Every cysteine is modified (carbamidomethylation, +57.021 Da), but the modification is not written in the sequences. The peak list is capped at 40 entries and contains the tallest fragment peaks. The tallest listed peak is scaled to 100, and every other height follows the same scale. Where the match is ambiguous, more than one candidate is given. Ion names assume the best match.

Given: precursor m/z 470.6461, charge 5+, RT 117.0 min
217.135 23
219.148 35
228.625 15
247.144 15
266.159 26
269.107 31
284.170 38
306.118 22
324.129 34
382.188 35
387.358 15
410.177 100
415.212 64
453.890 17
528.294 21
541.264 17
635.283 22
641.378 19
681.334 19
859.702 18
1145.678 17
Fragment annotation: int(FV-28) 219.148 | int(FV) 247.144 | y2-18 266.159 | int(MH) 269.107 | y2 284.170 | int(ADH) 324.129 | int(HPF) 382.188 | b5 410.177 | y3 415.212 | y4 528.294 | b7 635.283 | y5 641.378
Proposed sequence: TGHGGPQFVADHPFLFLIMHK
How sure: 90%
Modified residues: none
Chemical formula: C111H161N29O26S
Calculated mass: 2348.1888 Da
Share of listed intensity explained: 73%
Cleavages seen: 6 of 20
Taxon: Homo sapiens
Order not shown by the fragments: T1-G5, P6-Q7, F8-F16, H20-K21

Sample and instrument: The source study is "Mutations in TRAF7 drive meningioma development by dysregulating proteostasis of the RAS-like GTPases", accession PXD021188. The sample originates from Homo sapiens. Sample conditions: material: primary meningeal cells; extract: tryptic digest, total proteome. The proteins underwent trypsin digestion. Instrument: Q Exactive HF.